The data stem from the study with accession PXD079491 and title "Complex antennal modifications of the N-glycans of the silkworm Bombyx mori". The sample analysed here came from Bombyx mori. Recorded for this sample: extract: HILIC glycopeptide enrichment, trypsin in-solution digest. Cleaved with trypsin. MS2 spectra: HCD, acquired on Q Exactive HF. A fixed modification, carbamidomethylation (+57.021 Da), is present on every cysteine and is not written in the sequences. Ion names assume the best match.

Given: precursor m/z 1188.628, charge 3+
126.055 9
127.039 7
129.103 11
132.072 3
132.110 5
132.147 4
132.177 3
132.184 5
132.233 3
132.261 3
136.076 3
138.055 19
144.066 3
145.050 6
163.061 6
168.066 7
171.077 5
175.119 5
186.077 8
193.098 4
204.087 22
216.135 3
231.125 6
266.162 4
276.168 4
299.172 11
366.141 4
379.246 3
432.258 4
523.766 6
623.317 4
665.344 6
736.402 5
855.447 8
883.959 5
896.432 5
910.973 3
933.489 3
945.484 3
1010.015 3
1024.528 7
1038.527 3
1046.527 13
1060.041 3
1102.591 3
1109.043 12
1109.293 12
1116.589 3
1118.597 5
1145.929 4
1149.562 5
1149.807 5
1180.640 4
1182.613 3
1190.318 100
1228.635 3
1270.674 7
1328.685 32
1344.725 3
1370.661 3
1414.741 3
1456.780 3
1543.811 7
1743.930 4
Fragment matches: y1 +R (175.119), y2 +T (276.168), y9 (1102.591), y11 +PE (1328.685), y12 +K (1456.780), y13 +S (1543.811), y15 +SI (1743.930), y23(2+) (1270.674), y25(2+) +CK (1414.741), y30(3+) (1145.929), b2 +KH (266.162), b3 +L (379.246), b5 +ED (623.317), b6 +I (736.402), b7 +C (896.432), b8 +K (1024.528), b16(2+) (910.973), b20(2+) (1118.597), b17-18(2+) (945.484), parent-18(3+) (1182.613)
Matches: {"KHLEDICKPTVQTGNVSISKPETQQLNLETR": "90%"}
Modified residues: only the fixed ones | Backbone bonds with an ion: 14 of 30 | From protein: Eukaryotic translation initiation factor 3 subunit A (A0A8R2APM8) | Residues: 205-235 | Species: Bombyx mori | Measured neutral mass: 3562.862 Da